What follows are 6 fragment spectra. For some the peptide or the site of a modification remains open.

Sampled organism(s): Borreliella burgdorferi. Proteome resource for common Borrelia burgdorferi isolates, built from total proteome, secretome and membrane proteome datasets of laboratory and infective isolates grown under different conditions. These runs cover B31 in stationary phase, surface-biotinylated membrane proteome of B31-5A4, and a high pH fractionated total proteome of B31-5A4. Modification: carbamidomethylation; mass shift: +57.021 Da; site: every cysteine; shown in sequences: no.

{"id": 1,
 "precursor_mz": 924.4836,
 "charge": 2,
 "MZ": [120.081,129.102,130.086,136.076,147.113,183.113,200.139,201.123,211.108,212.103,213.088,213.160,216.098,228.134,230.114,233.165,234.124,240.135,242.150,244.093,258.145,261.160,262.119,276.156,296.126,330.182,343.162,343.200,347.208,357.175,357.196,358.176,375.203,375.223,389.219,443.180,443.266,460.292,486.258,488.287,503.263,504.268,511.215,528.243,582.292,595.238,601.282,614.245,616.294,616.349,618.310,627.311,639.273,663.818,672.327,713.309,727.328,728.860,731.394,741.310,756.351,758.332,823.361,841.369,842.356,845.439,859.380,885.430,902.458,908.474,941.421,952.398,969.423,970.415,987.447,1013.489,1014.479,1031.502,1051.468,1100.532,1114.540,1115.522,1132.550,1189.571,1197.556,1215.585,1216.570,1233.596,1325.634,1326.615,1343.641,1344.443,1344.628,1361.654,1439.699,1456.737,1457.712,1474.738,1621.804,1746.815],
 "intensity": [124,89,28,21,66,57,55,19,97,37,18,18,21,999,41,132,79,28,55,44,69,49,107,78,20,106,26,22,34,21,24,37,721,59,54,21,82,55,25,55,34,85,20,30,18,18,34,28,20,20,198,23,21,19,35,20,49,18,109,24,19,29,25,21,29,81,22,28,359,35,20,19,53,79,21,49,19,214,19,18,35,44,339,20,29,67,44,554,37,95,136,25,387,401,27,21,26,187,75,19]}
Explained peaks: no assignments
Interpretation: unknown

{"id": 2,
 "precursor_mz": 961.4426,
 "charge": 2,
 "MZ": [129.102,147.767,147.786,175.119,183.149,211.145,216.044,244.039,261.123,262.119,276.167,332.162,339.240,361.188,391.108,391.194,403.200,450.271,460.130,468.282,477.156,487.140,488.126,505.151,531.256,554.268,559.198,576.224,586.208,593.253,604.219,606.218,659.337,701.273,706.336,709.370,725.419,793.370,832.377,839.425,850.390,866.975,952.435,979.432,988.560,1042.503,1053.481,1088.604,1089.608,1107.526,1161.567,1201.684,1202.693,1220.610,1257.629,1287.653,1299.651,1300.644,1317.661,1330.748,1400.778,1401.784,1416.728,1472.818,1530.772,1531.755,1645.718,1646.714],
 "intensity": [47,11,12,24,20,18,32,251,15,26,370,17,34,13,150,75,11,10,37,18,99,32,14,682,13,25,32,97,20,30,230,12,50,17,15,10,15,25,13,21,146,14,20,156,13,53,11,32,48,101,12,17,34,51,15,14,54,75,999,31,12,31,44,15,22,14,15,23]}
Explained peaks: no assignments
Interpretation: unidentified

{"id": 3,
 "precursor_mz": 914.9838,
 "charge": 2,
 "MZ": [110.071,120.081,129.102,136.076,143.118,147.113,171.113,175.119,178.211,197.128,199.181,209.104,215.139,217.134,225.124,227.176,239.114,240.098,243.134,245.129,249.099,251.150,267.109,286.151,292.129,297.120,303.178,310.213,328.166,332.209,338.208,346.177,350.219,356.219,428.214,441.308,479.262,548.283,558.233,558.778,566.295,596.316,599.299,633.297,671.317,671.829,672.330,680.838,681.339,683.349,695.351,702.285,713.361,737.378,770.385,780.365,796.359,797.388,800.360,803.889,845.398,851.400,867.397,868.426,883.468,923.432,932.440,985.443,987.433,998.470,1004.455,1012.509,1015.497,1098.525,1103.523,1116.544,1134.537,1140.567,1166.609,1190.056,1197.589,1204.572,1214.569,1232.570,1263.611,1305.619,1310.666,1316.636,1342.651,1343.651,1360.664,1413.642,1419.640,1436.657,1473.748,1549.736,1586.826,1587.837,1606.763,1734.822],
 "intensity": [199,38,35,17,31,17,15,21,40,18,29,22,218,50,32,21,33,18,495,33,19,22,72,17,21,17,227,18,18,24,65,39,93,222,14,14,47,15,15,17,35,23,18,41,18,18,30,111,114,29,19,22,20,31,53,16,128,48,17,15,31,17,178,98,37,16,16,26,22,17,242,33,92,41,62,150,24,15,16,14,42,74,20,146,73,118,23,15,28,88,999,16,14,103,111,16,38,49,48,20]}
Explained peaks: no assignments
Interpretation: no reliable match

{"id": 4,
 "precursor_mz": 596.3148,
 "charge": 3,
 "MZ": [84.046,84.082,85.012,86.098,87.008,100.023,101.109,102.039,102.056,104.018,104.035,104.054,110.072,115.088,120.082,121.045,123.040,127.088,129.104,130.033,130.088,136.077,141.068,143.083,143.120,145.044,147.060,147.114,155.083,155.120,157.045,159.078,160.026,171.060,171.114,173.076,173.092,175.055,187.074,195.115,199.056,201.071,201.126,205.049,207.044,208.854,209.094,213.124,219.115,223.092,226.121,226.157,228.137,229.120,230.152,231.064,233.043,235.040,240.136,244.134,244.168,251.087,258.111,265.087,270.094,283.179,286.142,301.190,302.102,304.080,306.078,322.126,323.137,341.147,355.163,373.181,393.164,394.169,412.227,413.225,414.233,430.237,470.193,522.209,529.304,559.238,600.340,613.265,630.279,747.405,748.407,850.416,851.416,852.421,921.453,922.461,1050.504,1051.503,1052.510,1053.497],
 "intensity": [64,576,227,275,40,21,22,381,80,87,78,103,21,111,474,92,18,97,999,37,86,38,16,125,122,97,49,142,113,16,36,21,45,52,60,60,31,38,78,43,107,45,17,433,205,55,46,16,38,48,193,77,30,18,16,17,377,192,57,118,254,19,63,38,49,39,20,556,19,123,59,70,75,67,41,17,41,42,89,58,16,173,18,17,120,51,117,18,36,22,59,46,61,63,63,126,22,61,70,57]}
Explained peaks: no assignments
Interpretation: none found

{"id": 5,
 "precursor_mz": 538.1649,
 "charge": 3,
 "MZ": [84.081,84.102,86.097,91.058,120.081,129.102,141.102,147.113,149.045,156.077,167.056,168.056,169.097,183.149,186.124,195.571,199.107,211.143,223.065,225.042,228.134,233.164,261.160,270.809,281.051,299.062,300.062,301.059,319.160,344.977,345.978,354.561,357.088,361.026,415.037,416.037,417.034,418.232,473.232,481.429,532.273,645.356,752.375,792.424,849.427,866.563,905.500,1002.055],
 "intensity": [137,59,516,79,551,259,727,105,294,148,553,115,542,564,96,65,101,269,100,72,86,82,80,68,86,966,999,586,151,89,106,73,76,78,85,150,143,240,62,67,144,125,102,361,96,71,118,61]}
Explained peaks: no assignments
Interpretation: no reliable match

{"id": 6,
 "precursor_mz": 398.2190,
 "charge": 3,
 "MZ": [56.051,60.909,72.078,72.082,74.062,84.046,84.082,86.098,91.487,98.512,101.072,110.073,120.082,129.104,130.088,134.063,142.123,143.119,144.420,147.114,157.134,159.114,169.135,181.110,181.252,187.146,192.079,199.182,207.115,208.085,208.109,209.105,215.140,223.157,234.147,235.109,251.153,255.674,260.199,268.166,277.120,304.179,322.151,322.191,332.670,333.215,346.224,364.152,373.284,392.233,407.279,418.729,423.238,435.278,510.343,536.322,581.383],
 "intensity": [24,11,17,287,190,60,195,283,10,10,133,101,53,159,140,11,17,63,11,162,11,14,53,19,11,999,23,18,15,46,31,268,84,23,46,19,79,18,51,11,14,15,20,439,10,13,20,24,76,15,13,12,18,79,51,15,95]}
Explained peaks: no assignments
Interpretation: not identified